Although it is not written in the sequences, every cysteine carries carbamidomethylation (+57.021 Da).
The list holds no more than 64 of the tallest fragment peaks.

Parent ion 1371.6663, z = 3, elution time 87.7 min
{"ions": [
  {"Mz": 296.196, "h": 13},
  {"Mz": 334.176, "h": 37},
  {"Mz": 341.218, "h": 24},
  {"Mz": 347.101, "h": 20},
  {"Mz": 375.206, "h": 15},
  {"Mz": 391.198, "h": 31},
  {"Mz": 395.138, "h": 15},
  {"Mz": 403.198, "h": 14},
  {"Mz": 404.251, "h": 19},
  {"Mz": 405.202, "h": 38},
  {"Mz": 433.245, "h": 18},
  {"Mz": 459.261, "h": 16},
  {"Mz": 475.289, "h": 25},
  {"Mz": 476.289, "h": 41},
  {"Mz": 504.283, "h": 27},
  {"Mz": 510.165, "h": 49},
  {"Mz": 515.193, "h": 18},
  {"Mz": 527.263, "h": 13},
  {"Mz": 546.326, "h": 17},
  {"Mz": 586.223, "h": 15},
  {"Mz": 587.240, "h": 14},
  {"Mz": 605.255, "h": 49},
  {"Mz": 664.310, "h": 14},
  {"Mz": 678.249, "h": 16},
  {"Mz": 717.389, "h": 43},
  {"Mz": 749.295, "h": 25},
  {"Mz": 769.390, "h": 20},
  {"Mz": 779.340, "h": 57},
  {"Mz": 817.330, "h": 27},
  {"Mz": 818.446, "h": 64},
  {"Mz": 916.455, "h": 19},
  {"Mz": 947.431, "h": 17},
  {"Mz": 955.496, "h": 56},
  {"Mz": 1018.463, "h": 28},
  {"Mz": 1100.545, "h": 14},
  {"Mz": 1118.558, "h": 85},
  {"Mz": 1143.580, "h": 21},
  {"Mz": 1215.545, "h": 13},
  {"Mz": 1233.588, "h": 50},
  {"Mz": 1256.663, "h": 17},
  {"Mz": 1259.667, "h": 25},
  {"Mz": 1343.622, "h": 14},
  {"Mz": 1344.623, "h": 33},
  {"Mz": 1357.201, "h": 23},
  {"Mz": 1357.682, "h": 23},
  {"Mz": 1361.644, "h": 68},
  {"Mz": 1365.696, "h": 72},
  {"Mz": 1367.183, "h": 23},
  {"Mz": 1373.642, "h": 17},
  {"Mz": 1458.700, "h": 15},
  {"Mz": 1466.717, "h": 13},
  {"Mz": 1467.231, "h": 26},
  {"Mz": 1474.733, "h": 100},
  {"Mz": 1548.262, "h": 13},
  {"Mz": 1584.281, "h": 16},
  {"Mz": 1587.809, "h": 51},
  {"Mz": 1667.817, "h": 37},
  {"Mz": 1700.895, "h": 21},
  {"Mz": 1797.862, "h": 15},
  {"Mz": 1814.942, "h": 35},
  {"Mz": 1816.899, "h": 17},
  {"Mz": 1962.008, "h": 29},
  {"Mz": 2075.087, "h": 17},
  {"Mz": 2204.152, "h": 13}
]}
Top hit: VGIYACDPAAYSDPDWKELFNLIIQDYHTGNAAGTVK (prob. 99%)
Modifications: only the fixed ones
Molecular formula: C186H274N46O58S
Monoisotopic mass: 4111.9626 Da
Precursor mass error: +3.5 ppm
Bond coverage: 25 of 36
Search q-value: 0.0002
Protein's organism: Dreissena polymorpha
Observed mass: 4111.977 Da
Assignments: 334.18 -> internal-GIY | 341.22 -> internal-NLI | 347.10 -> internal-ACD | 375.21 -> internal-LFN | 395.14 -> internal-YAC | 403.20 -> internal-PAAY | 404.25 -> y4+ | 433.25 -> b4+ | 475.29 -> y5+ | 476.29 -> a5+ | 504.28 -> b5+ | 510.17 -> internal-YACD | 527.26 -> internal-PDWK | 546.33 -> y6+ | 605.26 -> internal-PAAYSD | 664.31 -> b6+ | 717.39 -> y8+ | 769.39 -> internal-PDWKEL | 779.34 -> b7+ | 818.45 -> y9+ | 947.43 -> b9+ | 955.50 -> y10+ | 1018.46 -> b10+ | 1100.55 -> y11-H2O+ | 1118.56 -> y11+ | 1233.59 -> y12+ | 1259.67 -> y22++ | 1343.62 -> y13-H2O+ | 1344.62 -> y13-NH3+ | 1361.64 -> y13+ | 1365.70 -> y24++ | 1466.72 -> y26++ | 1467.23 -> y26++ 13C | 1474.73 -> y14+ | 1548.26 -> y27++ | 1587.81 -> y15+ | 1667.82 -> y30++ | 1700.90 -> y16+ | 1814.94 -> y17+ | 1962.01 -> y18+ | 2075.09 -> y19+ | 2204.15 -> y20+

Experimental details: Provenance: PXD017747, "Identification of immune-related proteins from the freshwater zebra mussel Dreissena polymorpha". The biological source of the sample is Dreissena polymorpha. The digesting enzyme was trypsin. Instrument | Q Exactive HF.